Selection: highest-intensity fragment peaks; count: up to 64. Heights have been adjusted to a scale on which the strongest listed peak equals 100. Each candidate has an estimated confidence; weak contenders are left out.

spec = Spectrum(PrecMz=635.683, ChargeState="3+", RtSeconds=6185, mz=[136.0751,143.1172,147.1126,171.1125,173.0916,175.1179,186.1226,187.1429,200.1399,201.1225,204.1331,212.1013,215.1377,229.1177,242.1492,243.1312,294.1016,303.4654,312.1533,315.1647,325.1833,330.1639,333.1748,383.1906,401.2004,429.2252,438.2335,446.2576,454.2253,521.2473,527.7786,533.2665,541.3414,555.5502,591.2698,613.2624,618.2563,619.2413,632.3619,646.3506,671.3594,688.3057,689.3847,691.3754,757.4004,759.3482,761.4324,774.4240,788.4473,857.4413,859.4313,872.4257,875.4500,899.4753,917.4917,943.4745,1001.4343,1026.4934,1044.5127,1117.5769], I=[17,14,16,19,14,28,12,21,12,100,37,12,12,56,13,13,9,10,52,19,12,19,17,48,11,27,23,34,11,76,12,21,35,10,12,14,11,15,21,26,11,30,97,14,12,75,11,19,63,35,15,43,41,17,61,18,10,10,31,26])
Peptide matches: {"KQEFLQTLEVGSVLEGK": "99%"}
Molecular formula: C85H141N21O28
Intensity explained: 40%
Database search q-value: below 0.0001
Taxon: Bacillus atrophaeus
Neutral mass: 1904.027 Da
Residues the ladder does not order: K1-F4, S12-V13
Peaks accounted for: y1 = 147.1126, y2 = 204.1331, y3 = 333.1748, y4 = 446.2576, y6 = 632.3619, y7 = 689.3847, y8 = 788.4473, y9 = 917.4917, b4 = 533.2665, b5 = 646.3506, b6 = 774.4240, b7 = 875.4500, b7^2 = 438.2335, b9 = 1117.5769, y2-H2O = 186.1226, y3-H2O = 315.1647, y7-H2O = 671.3594, y9-H2O = 899.4753, b6-NH3 = 757.4004, b7-H2O = 857.4413, b7-H2O^2 = 429.2252

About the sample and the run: Organism of origin: Bacillus atrophaeus ATCC 9372. Sample details: strain: ATCC 9372; material: spores; extract: SDS-PAGE single band, trypsin digest. Digestion enzyme: trypsin. Measured on Q Exactive HF.